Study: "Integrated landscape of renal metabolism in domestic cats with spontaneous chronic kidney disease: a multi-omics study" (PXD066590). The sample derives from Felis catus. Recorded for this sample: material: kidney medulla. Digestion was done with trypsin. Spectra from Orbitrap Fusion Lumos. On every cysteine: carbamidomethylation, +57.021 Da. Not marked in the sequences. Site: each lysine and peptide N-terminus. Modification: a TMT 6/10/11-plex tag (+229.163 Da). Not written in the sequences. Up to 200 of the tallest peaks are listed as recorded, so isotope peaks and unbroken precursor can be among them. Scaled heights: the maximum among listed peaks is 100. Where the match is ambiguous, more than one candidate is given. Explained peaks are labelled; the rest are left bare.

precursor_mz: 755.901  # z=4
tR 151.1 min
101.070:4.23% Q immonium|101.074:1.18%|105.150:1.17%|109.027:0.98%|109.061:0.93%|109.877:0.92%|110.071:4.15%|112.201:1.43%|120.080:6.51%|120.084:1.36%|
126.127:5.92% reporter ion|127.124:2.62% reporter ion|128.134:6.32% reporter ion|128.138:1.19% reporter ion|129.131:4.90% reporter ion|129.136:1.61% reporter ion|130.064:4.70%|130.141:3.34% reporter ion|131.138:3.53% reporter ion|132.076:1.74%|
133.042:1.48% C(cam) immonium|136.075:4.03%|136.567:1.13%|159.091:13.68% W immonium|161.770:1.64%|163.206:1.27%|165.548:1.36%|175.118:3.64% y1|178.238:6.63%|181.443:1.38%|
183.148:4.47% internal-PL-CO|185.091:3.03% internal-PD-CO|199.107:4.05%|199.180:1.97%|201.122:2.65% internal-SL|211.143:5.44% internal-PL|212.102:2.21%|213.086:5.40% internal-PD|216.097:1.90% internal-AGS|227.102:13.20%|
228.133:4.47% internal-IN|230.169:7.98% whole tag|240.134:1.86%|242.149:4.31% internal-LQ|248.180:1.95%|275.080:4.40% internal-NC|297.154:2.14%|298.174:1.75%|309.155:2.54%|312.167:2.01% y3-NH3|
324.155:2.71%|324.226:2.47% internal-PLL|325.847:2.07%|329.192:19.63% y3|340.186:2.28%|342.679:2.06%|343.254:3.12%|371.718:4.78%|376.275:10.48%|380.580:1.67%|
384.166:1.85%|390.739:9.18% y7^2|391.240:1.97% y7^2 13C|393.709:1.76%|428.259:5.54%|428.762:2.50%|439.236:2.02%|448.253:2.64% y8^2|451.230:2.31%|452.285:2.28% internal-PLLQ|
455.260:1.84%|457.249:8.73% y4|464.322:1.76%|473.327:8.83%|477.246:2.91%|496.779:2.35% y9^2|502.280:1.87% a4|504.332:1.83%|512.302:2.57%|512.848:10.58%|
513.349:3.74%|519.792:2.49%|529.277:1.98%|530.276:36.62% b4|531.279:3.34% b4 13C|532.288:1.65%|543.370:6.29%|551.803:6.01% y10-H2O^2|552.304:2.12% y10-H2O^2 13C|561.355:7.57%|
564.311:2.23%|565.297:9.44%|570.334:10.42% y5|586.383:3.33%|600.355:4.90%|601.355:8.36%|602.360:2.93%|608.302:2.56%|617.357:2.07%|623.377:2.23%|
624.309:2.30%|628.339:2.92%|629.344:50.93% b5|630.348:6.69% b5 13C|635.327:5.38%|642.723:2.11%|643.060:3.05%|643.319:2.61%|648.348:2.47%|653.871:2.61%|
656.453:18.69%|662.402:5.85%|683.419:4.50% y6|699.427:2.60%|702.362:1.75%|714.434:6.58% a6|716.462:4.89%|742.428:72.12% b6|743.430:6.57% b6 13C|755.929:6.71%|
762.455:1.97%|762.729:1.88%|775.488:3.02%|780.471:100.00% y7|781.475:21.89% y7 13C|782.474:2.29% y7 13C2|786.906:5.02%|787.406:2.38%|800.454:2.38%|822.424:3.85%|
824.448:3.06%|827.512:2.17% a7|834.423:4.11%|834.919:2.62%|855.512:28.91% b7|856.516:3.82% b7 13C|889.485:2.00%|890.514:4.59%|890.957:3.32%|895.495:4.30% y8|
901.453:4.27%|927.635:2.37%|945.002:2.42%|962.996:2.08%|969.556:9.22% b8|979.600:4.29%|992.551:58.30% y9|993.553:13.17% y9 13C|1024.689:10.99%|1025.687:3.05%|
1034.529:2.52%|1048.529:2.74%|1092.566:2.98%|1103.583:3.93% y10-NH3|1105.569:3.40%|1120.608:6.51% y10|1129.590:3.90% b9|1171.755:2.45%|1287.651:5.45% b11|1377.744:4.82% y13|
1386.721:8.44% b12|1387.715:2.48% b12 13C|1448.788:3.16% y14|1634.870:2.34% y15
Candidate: GGADVIINCTGVWAGSLQPDPLLQPGR (almost certain)
Calculated mass: 3019.5752 Da
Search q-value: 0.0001
From protein: D-amino-acid oxidase (DAO, A0ABI8ACL7)
Location: 173-199
Organism: Felis catus
Precursor neutral mass: 3019.575 Da
Order taken from the database: G1-D4, T10-G11, G15-L17, P25-G26
Probable co-eluting peptide: LTVLPPELGNLDLTGQK (3+, m/z 756.12): 376.275 [y1]; 504.332 [y2]; 543.370 [b3]; 561.355 [y3]; 656.453 [b4]; 662.402 [y4]; 775.488 [y5]; 890.514 [y6]; 979.600 [b7]